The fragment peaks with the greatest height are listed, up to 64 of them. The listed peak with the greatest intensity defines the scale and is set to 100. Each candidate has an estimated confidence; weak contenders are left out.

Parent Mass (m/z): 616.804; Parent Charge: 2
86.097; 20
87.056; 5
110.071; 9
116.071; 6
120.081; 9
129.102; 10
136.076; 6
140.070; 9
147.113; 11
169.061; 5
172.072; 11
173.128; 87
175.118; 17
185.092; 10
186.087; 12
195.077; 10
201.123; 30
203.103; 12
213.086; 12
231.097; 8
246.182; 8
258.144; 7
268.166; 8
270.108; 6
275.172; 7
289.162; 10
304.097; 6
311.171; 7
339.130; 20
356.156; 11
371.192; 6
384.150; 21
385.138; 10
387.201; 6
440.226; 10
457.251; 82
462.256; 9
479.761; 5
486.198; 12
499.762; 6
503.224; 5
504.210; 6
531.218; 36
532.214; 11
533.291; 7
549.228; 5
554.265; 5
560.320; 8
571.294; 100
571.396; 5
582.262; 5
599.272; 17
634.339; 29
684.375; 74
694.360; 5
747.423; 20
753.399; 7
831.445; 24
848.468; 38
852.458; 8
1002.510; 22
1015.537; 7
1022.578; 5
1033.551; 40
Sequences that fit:
* ETGNFINPANR	0.99
Molecular formula: C52H81N17O18; Theoretical neutral mass: 1231.5945 Da; Backbone bonds with an ion: 7 of 10; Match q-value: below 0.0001; Measured neutral mass: 1231.593 Da; Residues whose order the peaks leave open: E1-T2, G3-N4, P8-A9
Peak assignments:
y(1)	175.118
y(2)	289.162
y(4)	457.251
y(5)	571.294
y(6)	684.375
y(7)	831.445
y(9)	1002.510
b(2)	231.097
b(5)	549.228
y(4)-NH3	440.226
y(5)-NH3	554.265
b(2)-H2O	213.086
b(3)-H2O	270.108
b(4)-H2O	384.150
b(4)-NH3	385.138
b(5)-H2O	531.218
a(2)	203.103
internal GN	172.072
internal AN	186.087
imm(L/I)	86.097
imm(N)	87.056
imm(F)	120.081
Further peaks fit a co-eluting peptide: SLGQTLTASEVK (2+, m/z 617.34): y(1) 147.113, b(2) 201.123, y(2) 246.182, b(3) 258.144, y(4) 462.256, y(5) 533.291, y(6) 634.339, y(7) 747.423, y(8) 848.468, y(10) 1033.551

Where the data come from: The sample was sourced from Maribacter sp. MAR_2009_72. For digestion, trypsin was used. The measurements used Q Exactive HF as the mass spectrometer and HCD for fragmentation.